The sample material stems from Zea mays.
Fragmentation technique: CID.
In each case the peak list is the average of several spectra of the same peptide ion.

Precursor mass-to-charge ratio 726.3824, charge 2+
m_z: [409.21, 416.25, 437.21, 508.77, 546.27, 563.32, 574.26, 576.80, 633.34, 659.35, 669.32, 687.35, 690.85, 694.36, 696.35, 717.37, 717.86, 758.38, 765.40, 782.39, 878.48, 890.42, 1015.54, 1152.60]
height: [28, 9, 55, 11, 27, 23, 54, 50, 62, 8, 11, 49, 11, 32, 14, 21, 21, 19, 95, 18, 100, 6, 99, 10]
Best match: ADLHHLAMFLAGR (0.99)
Formula: C65H102N20O16S
Intensity explained: 93%
Bond coverage: 9 of 12
Labelled peaks: 409.21 [a4+]; 416.25 [y4+]; 437.21 [b4+]; 546.27 [a5+]; 563.32 [y5+]; 574.26 [b5+]; 576.80 [y10++]; 633.34 [y11++]; 659.35 [a6+]; 687.35 [b6+]; 690.85 [y12++]; 694.36 [y6+]; 717.37 [parent-H2O++]; 717.86 [parent-NH3++]; 758.38 [b7+]; 765.40 [y7+]; 878.48 [y8+]; 1015.54 [y9+]; 1152.60 [y10+]